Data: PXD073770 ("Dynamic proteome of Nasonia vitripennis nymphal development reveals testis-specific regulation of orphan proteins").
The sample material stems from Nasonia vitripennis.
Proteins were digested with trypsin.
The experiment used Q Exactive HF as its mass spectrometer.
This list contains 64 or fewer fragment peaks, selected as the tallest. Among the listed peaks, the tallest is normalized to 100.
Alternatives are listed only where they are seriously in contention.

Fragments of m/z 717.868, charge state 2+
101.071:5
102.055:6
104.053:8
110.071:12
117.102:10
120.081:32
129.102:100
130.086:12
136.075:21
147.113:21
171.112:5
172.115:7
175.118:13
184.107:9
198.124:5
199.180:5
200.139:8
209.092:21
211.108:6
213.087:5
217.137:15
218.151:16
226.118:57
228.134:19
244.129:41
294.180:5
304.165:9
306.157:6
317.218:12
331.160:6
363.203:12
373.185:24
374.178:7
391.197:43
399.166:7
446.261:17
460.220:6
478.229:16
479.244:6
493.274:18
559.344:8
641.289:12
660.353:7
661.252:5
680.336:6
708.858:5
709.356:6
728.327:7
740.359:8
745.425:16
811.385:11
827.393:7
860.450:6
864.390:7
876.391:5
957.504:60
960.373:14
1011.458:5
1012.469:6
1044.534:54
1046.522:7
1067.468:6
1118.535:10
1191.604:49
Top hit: DKFSPDWIEVAK (prob. 0.99)
Mods: none | Formula: C67H99N15O20 | Calculated mass: 1433.7191 Da | Measured neutral mass: 1433.721 Da | Order not fixed by the main ion series: none
Interpreted peaks: 102.055 = imm. E, 120.081 = imm. F, 129.102 = y(1)-H2O, 130.086 = y(1)-NH3, 147.113 = y(1), 171.112 = internal VA, 200.139 = y(2)-H2O, 213.087 = internal PD, 218.151 = y(2), 226.118 = b(2)-H2O, 244.129 = b(2), 317.218 = y(3), 363.203 = a(3), 373.185 = b(3)-H2O, 391.197 = b(3), 399.166 = internal PDW, 446.261 = y(4), 460.220 = b(4)-H2O, 478.229 = b(4), 559.344 = y(5), 641.289 = internal PDWIE, 660.353 = y(11)++, 708.858 = prec-H2O++, 709.356 = prec-NH3++, 740.359 = internal PDWIEV, 745.425 = y(6), 860.450 = y(7), 876.391 = b(7), 957.504 = y(8), 1044.534 = y(9), 1191.604 = y(10)